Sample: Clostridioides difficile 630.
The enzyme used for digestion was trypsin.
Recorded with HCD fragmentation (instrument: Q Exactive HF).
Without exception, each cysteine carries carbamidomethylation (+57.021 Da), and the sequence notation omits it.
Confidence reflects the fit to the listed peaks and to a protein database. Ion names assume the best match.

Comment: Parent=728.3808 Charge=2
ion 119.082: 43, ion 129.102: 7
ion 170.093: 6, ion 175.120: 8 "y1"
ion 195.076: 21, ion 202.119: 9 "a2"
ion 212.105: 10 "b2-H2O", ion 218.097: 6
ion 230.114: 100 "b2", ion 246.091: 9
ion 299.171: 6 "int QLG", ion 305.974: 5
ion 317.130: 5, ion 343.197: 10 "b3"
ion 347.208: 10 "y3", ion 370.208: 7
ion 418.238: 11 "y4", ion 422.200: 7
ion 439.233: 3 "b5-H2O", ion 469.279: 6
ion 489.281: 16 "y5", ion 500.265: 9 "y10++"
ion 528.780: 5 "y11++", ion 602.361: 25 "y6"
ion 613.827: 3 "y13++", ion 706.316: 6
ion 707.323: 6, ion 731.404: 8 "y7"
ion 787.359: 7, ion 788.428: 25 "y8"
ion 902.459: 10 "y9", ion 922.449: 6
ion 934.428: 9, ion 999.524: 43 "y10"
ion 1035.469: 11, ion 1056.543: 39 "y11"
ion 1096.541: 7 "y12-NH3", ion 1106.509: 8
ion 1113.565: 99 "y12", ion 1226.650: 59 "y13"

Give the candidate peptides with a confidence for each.
TQLGGPNGELAAATR
Match confidence: 0.99

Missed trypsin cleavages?
No missed sites.

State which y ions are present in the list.
y1, y3, y4, y5, y6, y7, y8, y9, y10, y11, y12 and y13.

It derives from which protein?
Spore-coat protein, manganese catalase (cotCB, Q189E4), residues 27 to 41.

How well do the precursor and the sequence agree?
m/z calculated: 728.3812. Resulting error: -0.5 ppm.